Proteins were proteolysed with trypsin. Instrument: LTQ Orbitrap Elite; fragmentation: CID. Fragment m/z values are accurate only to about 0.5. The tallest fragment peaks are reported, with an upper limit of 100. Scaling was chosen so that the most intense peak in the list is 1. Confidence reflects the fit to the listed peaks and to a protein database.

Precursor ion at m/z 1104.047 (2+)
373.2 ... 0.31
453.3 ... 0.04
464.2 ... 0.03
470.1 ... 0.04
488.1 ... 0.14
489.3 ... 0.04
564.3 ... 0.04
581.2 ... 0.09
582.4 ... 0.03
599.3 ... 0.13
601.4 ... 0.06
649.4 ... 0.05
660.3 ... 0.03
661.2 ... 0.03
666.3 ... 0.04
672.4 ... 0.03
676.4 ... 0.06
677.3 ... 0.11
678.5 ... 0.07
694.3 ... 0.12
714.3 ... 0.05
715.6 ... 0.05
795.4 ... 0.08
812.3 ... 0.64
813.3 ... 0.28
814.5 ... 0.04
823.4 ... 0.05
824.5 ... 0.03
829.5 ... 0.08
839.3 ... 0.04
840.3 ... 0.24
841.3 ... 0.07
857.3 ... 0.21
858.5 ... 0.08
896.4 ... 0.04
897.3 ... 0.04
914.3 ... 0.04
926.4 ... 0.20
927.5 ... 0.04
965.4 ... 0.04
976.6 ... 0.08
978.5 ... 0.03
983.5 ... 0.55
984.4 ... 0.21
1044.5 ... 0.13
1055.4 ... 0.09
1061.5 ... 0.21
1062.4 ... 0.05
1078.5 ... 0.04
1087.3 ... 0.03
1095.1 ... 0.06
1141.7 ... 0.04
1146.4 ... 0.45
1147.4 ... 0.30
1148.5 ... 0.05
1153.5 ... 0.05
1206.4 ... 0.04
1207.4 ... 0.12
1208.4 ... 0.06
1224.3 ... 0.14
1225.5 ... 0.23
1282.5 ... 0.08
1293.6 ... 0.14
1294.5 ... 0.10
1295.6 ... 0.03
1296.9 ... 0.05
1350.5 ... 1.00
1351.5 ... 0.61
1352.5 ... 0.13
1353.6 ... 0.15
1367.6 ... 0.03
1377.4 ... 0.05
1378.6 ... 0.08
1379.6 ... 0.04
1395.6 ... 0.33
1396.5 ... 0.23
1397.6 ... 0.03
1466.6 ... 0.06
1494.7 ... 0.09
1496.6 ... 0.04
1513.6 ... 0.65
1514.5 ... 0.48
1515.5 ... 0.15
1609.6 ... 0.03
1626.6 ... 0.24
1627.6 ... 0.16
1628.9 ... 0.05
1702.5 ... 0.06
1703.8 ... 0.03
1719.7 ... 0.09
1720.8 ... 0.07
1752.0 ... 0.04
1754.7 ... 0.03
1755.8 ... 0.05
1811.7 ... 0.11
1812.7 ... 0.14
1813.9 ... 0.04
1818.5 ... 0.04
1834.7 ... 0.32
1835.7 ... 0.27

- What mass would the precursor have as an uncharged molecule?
  2206.079 Da, i.e. (m/z − 1.00728) × 2.

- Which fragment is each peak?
  y3 at 373.2; y4 at 488.1; y5 at 601.4; y7 at 812.3; y8 at 926.4; y9 at 983.5; y10 at 1146.4; y11 at 1293.6; y12 at 1350.5; y13 at 1513.6; y14 at 1626.6; y15 at 1754.7; y16 at 1811.7; b5 at 453.3; b6 at 581.2; b7 at 694.3; b8 at 857.3; b9 at 914.3; b10 at 1061.5; b11 at 1224.3; b13 at 1395.6; b16 at 1719.7; b17 at 1834.7; y4-H2O at 470.1; y7-NH3 at 795.4; y9-H2O at 965.4; y13-NH3 at 1496.6; y14-NH3 at 1609.6; b6-NH3 at 564.3; b7-H2O at 676.4; b7-NH3 at 677.3; b8-H2O at 839.3; b8-NH3 at 840.3; b9-H2O at 896.4; b9-NH3 at 897.3; b10-NH3 at 1044.5; b11-H2O at 1206.4; b11-NH3 at 1207.4; b13-H2O at 1377.4; b13-NH3 at 1378.6; a7 at 666.3; a8 at 829.5; a13 at 1367.6; y4 iso1 at 489.3; b6 iso1 at 582.4; y7 iso1 at 813.3; b8-NH3 iso1 at 841.3; y8 iso1 at 927.5; y9 iso1 at 984.4; b10 iso1 at 1062.4; y10 iso1 at 1147.4; b11-NH3 iso1 at 1208.4; y11 iso1 at 1294.5; y12 iso1 at 1351.5; b13-NH3 iso1 at 1379.6; b13 iso1 at 1396.5; y13 iso1 at 1514.5; y14 iso1 at 1627.6; b16 iso1 at 1720.8; y16 iso1 at 1812.7; b17 iso1 at 1835.7

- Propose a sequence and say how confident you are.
  APNLGQLYGFYGNPNLDPEK (firm, 99%)

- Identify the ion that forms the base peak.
  The ion observed at m/z 1350.5 is y12. It represents the last 12 residues (GFYGNPNLDPEK), charge 1+.

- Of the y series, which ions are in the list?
  y3, y4, y5, y7, y8, y9, y10, y11, y12, y13, y14, y15 and y16.

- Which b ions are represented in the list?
  b5, b6, b7, b8, b9, b10, b11, b13, b16 and b17.

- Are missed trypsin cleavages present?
  None were missed.